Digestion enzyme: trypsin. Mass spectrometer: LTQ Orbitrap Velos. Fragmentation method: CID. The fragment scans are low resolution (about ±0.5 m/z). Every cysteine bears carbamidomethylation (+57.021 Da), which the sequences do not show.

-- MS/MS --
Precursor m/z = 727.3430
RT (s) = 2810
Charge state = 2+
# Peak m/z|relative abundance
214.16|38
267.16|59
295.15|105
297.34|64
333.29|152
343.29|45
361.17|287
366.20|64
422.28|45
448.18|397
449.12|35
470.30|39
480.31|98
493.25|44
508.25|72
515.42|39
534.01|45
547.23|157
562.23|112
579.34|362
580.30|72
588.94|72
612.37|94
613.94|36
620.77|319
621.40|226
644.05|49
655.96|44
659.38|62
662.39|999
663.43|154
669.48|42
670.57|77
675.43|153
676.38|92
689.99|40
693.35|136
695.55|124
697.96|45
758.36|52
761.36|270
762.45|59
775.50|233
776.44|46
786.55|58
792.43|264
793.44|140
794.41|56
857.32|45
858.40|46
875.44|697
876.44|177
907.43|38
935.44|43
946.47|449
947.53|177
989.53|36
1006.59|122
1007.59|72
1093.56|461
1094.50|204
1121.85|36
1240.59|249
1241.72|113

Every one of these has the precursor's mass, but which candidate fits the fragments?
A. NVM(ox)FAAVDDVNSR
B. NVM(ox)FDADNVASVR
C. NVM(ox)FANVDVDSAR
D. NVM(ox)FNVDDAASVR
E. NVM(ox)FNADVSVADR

Answer C: NVM(ox)FANVDVDSAR.

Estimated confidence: 0.99
Matched peaks:
m/z 214.16: b2
m/z 333.29: y3
m/z 343.29: b3-H2O
m/z 361.17: b3
m/z 448.18: y4
m/z 449.12: y4 M+1
m/z 480.31: a4
m/z 508.25: b4
m/z 547.23: y5
m/z 562.23: b5-NH3
m/z 579.34: b5
m/z 580.30: b5 M+1
m/z 620.77: y11^2+
m/z 662.39: y6
m/z 663.43: y6 M+1
m/z 670.57: y12^2+
m/z 675.43: b6-H2O
m/z 693.35: b6
m/z 761.36: y7
m/z 762.45: y7 M+1
m/z 792.43: b7
m/z 793.44: b7 M+1
m/z 858.40: y8-NH3
m/z 875.44: y8
m/z 876.44: y8 M+1
m/z 907.43: b8
m/z 946.47: y9
m/z 947.53: y9 M+1
m/z 989.53: b9-NH3
m/z 1006.59: b9
m/z 1007.59: b9 M+1
m/z 1093.56: y10
m/z 1094.50: y10 M+1
m/z 1240.59: y11
m/z 1241.72: y11 M+1